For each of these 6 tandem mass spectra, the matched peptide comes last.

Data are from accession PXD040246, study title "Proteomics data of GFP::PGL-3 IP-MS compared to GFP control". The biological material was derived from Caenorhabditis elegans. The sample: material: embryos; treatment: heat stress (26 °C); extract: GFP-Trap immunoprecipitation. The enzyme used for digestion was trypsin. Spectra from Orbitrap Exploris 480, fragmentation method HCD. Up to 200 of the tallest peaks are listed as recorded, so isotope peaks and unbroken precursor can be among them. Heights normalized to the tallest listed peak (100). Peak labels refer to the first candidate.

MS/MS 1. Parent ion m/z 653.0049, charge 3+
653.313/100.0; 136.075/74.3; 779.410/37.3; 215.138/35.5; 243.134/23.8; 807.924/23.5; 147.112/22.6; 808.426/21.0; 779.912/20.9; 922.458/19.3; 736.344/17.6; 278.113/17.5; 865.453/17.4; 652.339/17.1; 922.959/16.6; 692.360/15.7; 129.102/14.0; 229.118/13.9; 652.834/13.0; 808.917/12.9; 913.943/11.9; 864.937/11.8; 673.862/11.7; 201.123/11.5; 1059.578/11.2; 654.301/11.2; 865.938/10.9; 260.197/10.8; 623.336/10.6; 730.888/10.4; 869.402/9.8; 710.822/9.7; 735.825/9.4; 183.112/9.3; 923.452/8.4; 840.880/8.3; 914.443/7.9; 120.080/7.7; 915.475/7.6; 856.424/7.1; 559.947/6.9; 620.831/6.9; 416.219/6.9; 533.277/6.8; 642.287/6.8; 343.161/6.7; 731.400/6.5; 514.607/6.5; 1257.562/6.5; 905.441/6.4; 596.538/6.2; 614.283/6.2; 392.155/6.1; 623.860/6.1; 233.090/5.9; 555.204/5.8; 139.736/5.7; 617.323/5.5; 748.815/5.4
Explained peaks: y1-H2O (129.102); y1 (147.112); a2 (201.123); b2 (229.118); y2 (260.197); b3 (343.161); y11++ (623.336); y12++ (673.862); y13++ (730.888); y6 (731.400); y14++ (779.410); y14++ isotope (779.912); y15++ (807.924); y15++ isotope (808.426); b16-NH3++ (840.880); y16-NH3++ (856.424); y16++ (864.937); y17-NH3++ (913.943); y17-NH3++ isotope (914.443); y17++ (922.458); y17++ isotope (922.959); y17++ 2nd isotope (923.452); y9 (1059.578)
Suggested sequence: LDNGPNTSVTLNREDALK [very strong, 99%]
Elemental formula: C81H137N25O31 | Backbone bonds with an ion: 11 of 17 | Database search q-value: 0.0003 | Order taken from the database: S8-V9, T10-N12, R13-A16

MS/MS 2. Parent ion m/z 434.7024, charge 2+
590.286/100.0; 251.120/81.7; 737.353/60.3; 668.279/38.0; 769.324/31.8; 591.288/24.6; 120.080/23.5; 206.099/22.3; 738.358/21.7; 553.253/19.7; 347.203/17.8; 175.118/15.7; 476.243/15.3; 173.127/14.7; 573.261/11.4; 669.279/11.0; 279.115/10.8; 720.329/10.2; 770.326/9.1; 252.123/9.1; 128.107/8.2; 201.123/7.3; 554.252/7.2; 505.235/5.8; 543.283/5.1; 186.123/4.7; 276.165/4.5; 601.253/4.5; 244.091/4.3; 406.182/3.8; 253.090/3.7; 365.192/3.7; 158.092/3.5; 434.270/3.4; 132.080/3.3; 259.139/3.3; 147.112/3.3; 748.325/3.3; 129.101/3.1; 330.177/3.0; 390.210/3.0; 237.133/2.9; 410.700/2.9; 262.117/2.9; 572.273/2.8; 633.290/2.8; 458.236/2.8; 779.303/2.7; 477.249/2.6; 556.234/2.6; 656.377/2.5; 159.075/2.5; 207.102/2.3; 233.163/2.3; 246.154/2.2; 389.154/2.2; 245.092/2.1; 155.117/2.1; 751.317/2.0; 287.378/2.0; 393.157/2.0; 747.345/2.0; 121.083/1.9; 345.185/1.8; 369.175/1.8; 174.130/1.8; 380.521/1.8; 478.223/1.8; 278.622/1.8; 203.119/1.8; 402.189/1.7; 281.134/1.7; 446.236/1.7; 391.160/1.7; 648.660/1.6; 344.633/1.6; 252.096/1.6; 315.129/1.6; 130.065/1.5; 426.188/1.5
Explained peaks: Imm-F (120.080); Imm-F isotope (121.083); y1-NH3 (158.092); y1 (175.118); int. NE (244.091); a2 (251.120); a2 isotope (252.123); y2-NH3 (259.139); int. FN (262.117); y2 (276.165); b2 (279.115); int. NEA (315.129); y3-NH3 (330.177); y3 (347.203); int. FNE (391.160); b3 (393.157); p-NH3++ (426.188); y4-H2O (458.236); y4 (476.243); y4 isotope (477.249); y5-H2O (572.273); y5-NH3 (573.261); y5 (590.286); y5 isotope (591.288); y6-NH3 (720.329); y6 (737.353); y6 isotope (738.358)
Suggested sequence: MFNEATR [very strong, 99%]
Elemental formula: C36H57N11O12S | Backbone bonds with an ion: 6 of 6 | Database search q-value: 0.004 | Order taken from the database: none

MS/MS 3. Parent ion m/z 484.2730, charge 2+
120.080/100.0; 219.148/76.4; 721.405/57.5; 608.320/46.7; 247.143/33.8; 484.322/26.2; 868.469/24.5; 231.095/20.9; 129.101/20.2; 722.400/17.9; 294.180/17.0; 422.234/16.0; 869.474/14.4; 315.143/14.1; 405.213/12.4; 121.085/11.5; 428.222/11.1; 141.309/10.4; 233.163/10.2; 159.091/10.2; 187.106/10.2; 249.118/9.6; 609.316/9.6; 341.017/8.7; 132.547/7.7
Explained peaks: Imm-F (120.080); Imm-F isotope (121.085); y1-H2O (129.101); Imm-W (159.091); a2 (219.148); b2 (247.143); y2 (294.180); int. WQ (315.143); y3-NH3 (405.213); y3 (422.234); y4 (608.320); y5 (721.405); y6 (868.469); y6 isotope (869.474)
Suggested sequence: VFIWQFK [very strong, 99%]
Elemental formula: C51H70N10O9 | Backbone bonds with an ion: 5 of 6 | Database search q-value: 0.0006 | Order taken from the database: F6-K7

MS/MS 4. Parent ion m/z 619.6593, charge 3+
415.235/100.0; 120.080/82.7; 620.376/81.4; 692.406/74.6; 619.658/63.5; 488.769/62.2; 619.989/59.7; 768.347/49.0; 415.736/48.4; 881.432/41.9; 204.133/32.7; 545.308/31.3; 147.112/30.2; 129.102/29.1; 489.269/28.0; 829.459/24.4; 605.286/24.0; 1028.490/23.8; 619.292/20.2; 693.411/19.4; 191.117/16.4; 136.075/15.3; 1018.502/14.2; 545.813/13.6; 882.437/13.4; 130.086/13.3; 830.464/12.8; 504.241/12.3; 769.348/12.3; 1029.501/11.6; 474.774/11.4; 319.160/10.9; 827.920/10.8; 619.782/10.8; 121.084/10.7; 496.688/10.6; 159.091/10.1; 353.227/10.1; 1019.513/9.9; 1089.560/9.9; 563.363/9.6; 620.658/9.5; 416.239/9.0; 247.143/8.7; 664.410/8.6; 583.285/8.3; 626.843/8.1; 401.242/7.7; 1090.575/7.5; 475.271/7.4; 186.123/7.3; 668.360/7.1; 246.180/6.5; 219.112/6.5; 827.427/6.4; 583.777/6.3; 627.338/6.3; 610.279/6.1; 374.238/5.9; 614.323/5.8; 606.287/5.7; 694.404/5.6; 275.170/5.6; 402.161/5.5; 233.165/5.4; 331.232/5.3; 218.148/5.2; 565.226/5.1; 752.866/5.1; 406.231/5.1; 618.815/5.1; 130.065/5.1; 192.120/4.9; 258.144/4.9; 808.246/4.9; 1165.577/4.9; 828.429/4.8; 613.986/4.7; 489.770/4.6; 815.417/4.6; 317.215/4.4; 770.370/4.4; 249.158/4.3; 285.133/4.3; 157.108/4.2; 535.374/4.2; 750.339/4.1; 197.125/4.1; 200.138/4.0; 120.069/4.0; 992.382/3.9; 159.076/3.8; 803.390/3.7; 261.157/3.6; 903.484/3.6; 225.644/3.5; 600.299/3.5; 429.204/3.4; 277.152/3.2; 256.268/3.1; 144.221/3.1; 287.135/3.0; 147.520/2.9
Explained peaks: Imm-F (120.080); Imm-F isotope (121.084); y1-H2O (129.102); y1-NH3 (130.086); Imm-Y (136.075); y1 (147.112); int. TG (159.076); y2-H2O (186.123); int. PV (197.125); y2 (204.133); b4++ (225.644); int. FL-CO (233.165); int. LY-CO (249.158); int. FL (261.157); int. LY (277.152); int. HF (285.133); int. TGQ (287.135); y3 (319.160); b3 (353.227); int. TGQD (402.161); b7-H2O++ (406.231); b7++ (415.235); b7++ isotope (415.736); b7++ 2nd isotope (416.239); y4-H2O (429.204); b8++ (488.769); b8++ isotope (489.269); b8++ 2nd isotope (489.770); y5 (504.241); b9++ (545.308); b9++ isotope (545.813); b5 (563.363); y10++ (583.285); y6 (605.286); y6 isotope (606.287); p-NH3+++ (613.986); p-NH3+++ isotope (614.323); p+++ (619.658); p+++ isotope (619.989); b10++ (626.843); a6 (664.410); b11-H2O++ (668.360); b6 (692.406); b6 isotope (693.411); y7-H2O (750.339); y13++ (752.866); y7 (768.347); y7 isotope (769.348); b14++ (827.427); b7 (829.459); b7 isotope (830.464); y8 (881.432); y8 isotope (882.437); y9 (1028.490); y9 isotope (1029.501)
Suggested sequence: RPVPLEHFLYTGQDGK [very strong, 99%]
Elemental formula: C85H129N23O24 | Backbone bonds with an ion: 12 of 15 | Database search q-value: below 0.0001 | Order taken from the database: R1-V3, G12-Q13

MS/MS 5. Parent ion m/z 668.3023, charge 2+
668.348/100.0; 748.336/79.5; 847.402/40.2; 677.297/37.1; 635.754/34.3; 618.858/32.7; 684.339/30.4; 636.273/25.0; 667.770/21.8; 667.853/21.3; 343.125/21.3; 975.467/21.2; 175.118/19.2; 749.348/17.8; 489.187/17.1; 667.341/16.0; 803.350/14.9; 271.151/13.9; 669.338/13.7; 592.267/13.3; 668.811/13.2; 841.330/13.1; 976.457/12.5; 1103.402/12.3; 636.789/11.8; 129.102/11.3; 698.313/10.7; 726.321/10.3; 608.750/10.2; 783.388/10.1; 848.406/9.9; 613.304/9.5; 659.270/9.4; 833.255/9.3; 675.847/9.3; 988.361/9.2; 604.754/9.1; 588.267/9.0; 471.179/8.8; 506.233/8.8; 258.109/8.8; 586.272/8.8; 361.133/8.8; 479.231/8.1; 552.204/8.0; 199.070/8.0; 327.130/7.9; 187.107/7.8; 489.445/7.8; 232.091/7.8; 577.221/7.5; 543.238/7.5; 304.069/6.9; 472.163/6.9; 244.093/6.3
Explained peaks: y1 (175.118); b3 (232.091); b4-H2O (343.125); b4 (361.133); b5-H2O (471.179); b5-NH3 (472.163); y9-H2O++ (479.231); b5 (489.187); y4 (506.233); b6 (588.267); y6-CH4SO (613.304); y6 (677.297); y7-CH4SO (684.339); b8-H2O (698.313); y7 (748.336); y8 (847.402); y8 isotope (848.406); y9 (975.467)
Suggested sequence: SGSEQVAGNM[+15.9949]SPR [very strong, 99%]
Elemental formula: C51H86N18O22S | Backbone bonds with an ion: 7 of 12 | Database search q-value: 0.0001 | Order taken from the database: S1-S3, G8-N9, M10-P12

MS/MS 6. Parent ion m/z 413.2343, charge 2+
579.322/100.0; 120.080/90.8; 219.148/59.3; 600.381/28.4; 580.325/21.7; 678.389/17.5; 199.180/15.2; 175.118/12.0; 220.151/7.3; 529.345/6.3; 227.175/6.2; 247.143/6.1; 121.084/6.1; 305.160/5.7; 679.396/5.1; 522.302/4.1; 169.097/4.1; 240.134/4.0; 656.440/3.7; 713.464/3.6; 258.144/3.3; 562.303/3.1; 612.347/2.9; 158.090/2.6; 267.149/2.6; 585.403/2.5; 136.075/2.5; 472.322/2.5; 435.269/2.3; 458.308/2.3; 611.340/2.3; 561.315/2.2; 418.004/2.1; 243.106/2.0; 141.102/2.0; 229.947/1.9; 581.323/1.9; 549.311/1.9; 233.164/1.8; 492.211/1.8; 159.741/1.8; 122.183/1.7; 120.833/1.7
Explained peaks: Imm-F (120.080); Imm-F isotope (121.084); y1-NH3 (158.090); y1 (175.118); a2 (219.148); a2 isotope (220.151); int. GSL-H2O (240.134); b2 (247.143); int. GSL (258.144); y2-NH3 (305.160); y3 (435.269); y4 (522.302); y5-H2O (561.315); y5 (579.322); y5 isotope (580.325); y5 2nd isotope (581.323); y6 (678.389); y6 isotope (679.396)
Suggested sequence: FVGSLFR [very strong, 98%]
Elemental formula: C40H60N10O9 | Backbone bonds with an ion: 5 of 6 | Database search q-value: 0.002 | Order taken from the database: L5-F6